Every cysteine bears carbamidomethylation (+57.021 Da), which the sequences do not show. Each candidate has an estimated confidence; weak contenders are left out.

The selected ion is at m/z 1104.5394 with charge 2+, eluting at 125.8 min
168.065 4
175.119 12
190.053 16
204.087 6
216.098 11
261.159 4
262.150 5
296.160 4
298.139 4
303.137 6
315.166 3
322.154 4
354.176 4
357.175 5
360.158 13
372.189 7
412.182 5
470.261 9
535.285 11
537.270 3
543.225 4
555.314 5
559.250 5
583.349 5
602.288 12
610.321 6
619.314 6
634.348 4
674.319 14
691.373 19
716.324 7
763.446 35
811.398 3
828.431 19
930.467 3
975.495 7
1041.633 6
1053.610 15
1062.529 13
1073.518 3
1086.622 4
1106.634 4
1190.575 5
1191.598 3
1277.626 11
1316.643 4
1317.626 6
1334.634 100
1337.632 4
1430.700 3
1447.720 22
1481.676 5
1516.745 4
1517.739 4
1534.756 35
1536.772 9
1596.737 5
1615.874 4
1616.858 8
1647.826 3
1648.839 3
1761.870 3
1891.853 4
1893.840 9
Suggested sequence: [+42.0106]-M[+15.9949]LGSNLSIGSQSFHGVSSVSR
Est. probability: 99%
Theoretical neutral mass: 2207.0641 Da
Mass error: +0.1 ppm
Matched intensity: 65%
Bond coverage: 18 of 20
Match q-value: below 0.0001
From protein: Pyruvate kinase (A0A3Q0KH21)
Protein's organism: Schistosoma mansoni
Order not shown by the fragments: S17-V19
Fragment matches: y1 (175.12); b1 (190.05); int(SQ) (216.10); y2 (262.15); b3-CH4SO (296.16); b2 (303.14); int(SNL) (315.17); b3 (360.16); int(LGSN) (372.19); y5 (535.29); b5-H2O (543.23); b6-CH4SO (610.32); y6 (634.35); b6 (674.32); y7 (691.37); y8-NH3 (811.40); y8 (828.43); y9 (975.50); y10 (1062.53); y11 (1190.58); y12 (1277.63); y13-H2O (1316.64); y13-NH3 (1317.63); y13 (1334.63); y14-NH3 (1430.70); y14 (1447.72); y15-H2O (1516.75); y15-NH3 (1517.74); y15 (1534.76); y16 (1647.83); y16 isotope (1648.84); y17 (1761.87)

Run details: The sample is from Schistosoma mansoni. Sample details: material: male posterior third (back end); time: adult, 45 days after mouse infection; sex: male. Cleavage enzyme: trypsin.